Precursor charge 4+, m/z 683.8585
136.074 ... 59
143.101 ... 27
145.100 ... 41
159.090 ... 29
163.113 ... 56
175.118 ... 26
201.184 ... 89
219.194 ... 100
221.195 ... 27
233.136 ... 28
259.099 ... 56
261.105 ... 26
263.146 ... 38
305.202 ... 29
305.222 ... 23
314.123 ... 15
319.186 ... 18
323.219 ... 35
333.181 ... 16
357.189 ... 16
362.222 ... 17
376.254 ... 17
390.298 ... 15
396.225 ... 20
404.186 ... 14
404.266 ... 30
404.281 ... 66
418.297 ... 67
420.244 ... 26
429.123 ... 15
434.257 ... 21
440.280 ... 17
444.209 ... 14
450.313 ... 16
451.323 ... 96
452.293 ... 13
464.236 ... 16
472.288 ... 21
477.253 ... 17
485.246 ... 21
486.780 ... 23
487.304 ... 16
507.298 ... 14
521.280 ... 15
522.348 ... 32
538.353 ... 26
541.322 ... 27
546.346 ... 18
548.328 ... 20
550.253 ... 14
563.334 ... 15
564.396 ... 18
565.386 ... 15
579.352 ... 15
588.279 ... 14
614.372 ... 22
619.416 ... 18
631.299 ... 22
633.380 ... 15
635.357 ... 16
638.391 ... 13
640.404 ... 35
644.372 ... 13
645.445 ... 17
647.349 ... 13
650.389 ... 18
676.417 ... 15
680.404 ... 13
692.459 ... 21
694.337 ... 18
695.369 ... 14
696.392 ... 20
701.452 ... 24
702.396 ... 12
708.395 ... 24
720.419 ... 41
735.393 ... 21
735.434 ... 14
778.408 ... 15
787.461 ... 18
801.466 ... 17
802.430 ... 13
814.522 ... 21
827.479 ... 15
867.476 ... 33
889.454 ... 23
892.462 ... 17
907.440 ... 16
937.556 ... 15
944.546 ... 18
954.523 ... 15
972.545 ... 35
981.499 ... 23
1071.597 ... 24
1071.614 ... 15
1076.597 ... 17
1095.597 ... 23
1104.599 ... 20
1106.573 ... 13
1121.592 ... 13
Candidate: [iTRAQ8plex]-ISQSFSENDLLVGTNMQLK[iTRAQ8plex]
P(correct): 99%
Modifications: an iTRAQ 8-plex tag on the N-terminus and an iTRAQ 8-plex tag on K19
Elemental formula: C105[13C]14H198N30[15N]2O38S
Intensity explained: 15%
Bond coverage: 10 of 18
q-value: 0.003
Stretches of unproven order: S2-Q3, E7-V12, G13-T14, N15-M16
What each peak is:
390.298  a1
418.297  b1
451.323  y1
564.396  y2
633.380  b3
692.459  y3
702.396  b4-H2O
720.419  b4
867.476  b5
937.556  y5
954.523  b6
1095.597  y7

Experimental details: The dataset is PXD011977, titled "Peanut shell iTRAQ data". In terms of species, the sample is from Arachis hypogaea. The sample: run type: fraction series; material: shell; extract: high-pH reversed-phase peptide fraction; itraq channels: mixed treatment conditions. Digestion: trypsin. Instrument used: TripleTOF 5600.